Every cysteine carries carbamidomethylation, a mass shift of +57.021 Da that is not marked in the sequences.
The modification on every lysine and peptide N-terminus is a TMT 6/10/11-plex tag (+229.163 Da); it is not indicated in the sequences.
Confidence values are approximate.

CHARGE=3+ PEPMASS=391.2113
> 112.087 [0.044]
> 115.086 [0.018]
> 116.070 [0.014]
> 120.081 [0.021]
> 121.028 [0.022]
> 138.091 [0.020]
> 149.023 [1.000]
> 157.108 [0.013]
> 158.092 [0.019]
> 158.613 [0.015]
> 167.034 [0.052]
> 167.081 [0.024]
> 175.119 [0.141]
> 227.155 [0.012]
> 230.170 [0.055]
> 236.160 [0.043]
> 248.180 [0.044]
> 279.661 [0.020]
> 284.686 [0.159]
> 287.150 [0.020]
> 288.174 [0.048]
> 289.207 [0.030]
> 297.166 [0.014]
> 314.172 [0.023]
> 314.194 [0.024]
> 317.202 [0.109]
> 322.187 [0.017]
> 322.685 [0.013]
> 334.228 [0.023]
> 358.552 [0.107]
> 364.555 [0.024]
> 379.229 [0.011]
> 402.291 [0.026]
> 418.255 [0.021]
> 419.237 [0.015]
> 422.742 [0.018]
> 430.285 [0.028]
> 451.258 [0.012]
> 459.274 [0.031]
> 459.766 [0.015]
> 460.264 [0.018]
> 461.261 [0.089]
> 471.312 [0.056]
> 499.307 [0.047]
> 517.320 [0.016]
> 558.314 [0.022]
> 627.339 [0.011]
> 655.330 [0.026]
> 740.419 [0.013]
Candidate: SLS(+79.97)PFRR - firm, 99%
Mods: phosphorylation on S3
Elemental formula: C46[13C]4H84N14[15N]O15P
Calculated mass: 1170.6113 Da
Error: +0.6 ppm
Explained intensity: 33%
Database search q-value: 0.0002
From protein: A-kinase anchor protein 13 (AKAP13, Q12802)
Protein's organism: Homo sapiens
Ions assigned: 175.119 (y1 +R), 288.174 (y4 2+ +PFR), 317.202 (b1 +S), 430.285 (b2 +L), 157.108 (y1-H2O), 158.092 (y1-NH3), 314.194 (y2-NH3), 461.261 (y3-NH3), 558.314 (y4-NH3), 279.661 (y4-NH3 2+), 322.685 (y5-H3PO4 2+), 379.229 (y6-H3PO4 2+), 499.307 (b3-H3PO4), 289.207 (a1), 402.291 (a2), 358.552 (parent-H3PO4 3+), 112.087 (immonium R-NH3), 120.081 (immonium F), 230.170 (tag ion)

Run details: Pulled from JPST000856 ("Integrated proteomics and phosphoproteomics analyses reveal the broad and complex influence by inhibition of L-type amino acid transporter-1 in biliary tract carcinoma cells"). The sample under study is from Homo sapiens. The sample: strain: HuCCT1; material: biliary tract cancer cells; extract: IMAC phosphopeptide enrichment. Proteins were proteolysed with trypsin. Instrument = Q Exactive.